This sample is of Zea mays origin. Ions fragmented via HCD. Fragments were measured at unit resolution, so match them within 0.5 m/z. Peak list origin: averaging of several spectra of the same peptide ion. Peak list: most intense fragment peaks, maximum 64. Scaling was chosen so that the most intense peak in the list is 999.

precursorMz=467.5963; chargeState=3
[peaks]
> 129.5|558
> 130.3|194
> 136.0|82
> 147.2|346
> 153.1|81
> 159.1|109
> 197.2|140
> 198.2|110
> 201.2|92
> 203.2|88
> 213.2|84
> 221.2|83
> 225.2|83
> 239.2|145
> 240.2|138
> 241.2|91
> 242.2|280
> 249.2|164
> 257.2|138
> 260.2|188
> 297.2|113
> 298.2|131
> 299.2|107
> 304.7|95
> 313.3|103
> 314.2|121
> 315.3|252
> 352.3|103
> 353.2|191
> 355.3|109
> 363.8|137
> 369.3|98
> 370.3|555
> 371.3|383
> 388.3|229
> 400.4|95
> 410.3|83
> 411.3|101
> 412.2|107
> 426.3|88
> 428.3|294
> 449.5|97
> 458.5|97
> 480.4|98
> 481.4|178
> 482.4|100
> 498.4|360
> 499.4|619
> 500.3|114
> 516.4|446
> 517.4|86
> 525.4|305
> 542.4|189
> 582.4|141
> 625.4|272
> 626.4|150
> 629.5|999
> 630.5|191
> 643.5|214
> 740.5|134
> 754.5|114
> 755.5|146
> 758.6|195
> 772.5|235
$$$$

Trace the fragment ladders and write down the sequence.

A precursor at m/z 467.5963 with charge 3+ means a neutral mass of 1399.767 Da.

y series, reading in from the C-terminus, initial value water plus a proton (19.018):
y1 147.2: +128.2 = K/Q
y2 260.2: +113.0 = L/I
y3 388.3: +128.1 = K/Q
y4 516.4: +128.1 = K/Q
y5 629.5: +113.1 = L/I
y6 758.6: +129.1 = E
Mass difference, last y ion to MH+: 642.2 = a stretch of undetermined residues

From the N-terminus, the b series, with one proton (1.007) as its origin:
b? 315.3: +314.3 = maybe K/Q + W; order not shown
b? 428.3: +113.0 = L/I
b? 542.4: +114.1 = N
b? 643.5: +101.1 = T
b? 772.5: +129.0 = E

Sequence with mass gaps: {314.3}LNTEL(K/Q)(K/Q)L(K/Q). Leu and Ile weigh the same, so both are written L.

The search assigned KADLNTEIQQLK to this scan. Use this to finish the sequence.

- KAD: calculated 314.159, observed 314.3
The whole peptide comes to 1399.767 Da, against 1399.767 measured.

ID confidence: confident
Identified fragments: 147.2 [y1], 260.2 [y2], 297.2 [b3-H2O], 298.2 [b3-NH3], 315.3 [b3], 370.3 [y3-H2O], 388.3 [y3], 400.4 [a4], 410.3 [b4-H2O], 411.3 [b4-NH3], 428.3 [b4], 498.4 [y4-H2O or b9-H2O^2+], 499.4 [y4-NH3], 500.3 [y4-NH3 iso1], 516.4 [y4], 517.4 [y4 iso1], 525.4 [b5-NH3], 542.4 [b5], 625.4 [b6-H2O], 629.5 [y5], 630.5 [y5 iso1], 643.5 [b6], 754.5 [b7-H2O], 758.6 [y6], 772.5 [b7]